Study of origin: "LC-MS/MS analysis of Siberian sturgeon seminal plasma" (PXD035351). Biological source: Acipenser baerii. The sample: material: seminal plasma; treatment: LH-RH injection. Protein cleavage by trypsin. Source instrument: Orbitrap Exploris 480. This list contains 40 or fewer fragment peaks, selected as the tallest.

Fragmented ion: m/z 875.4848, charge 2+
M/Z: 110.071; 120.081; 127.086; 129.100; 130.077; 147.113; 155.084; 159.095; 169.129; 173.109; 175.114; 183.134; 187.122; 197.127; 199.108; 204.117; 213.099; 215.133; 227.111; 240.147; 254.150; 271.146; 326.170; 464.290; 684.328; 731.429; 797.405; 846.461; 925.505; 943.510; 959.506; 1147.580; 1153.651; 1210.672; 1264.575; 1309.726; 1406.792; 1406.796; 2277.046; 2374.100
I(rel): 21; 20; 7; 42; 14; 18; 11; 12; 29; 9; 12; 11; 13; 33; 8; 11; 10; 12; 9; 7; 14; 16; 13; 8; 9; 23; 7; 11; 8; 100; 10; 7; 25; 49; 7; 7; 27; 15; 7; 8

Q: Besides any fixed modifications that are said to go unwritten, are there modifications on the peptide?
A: Yes: deamidation on N10.

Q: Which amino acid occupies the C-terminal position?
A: Lysine, i.e. K.

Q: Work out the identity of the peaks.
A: {"y1": 147.113, "y6": 731.429, "y7": 846.461, "y8": 943.510, "y10": 1153.651, "y11": 1210.672, "y12": 1309.726, "y13": 1406.792, "y8-H2O": 925.505, "b2-H2O": 197.127, "b3-H2O": 326.170, "int(PVG)": 254.150, "int(PVGPL)": 464.290}

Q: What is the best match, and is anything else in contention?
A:
1. LTEPVGPLPN[Deamidated]TLQELK 0.98

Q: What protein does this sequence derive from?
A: Lumican (EOD39_10952, A0A444TWM7, Acipenser ruthenus), residues 517 to 532 (shared; other genes: 2).

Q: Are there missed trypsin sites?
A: Zero missed sites.

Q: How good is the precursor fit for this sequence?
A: The error is -0.6 ppm, given a calculated m/z of 875.4853.